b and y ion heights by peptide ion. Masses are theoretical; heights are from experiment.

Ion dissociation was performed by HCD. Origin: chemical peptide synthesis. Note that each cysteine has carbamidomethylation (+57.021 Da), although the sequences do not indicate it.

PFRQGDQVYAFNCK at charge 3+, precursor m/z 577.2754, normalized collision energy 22
147.113 2 y1
245.128 3 b2
265.148 1 b4++
284.631 1 y4++
307.143 6 y2
320.150 3 y5++
351.172 29 b6++
401.681 31 y6++
415.201 89 b7++
421.186 10 y3
464.735 100 b8++
515.245 2 y8++
546.267 32 b9++
568.255 40 y4
581.786 19 b10++
586.310 1 b5
639.292 56 y5
655.320 3 b11++
701.337 9 b6
712.341 2 b12++
743.349 7 y12++
792.357 1 b13++
802.355 73 y6
816.883 8 y13++
829.395 20 b7
901.424 10 y7
928.464 18 b8
1029.482 4 y8

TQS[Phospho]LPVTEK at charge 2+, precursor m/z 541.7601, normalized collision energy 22
147.113 7 y1
230.114 76 b2
276.155 5 y2
377.203 19 y3
397.112 8 b3
476.271 3 y4
491.236 20 y8++
510.196 3 b4
573.324 82 y5
686.408 22 y6
706.317 4 b6
853.407 100 y7

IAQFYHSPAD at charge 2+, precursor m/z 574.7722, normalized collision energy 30
134.045 36 y1
185.128 100 b2
205.082 9 y2
302.135 50 y3
313.187 53 b3
389.167 39 y4
424.208 8 b7++
460.255 6 b4
472.735 3 b8++
482.712 11 y8++
526.226 36 y5
689.289 33 y6
760.378 9 b6
836.357 60 y7
847.410 16 b7
964.416 33 y8
1015.500 5 b9
1035.453 68 y9

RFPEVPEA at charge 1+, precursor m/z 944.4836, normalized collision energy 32
304.177 42 b2
316.150 66 y3
530.272 100 b4
629.341 29 b5
641.314 23 y6
788.383 22 y7
855.436 42 b7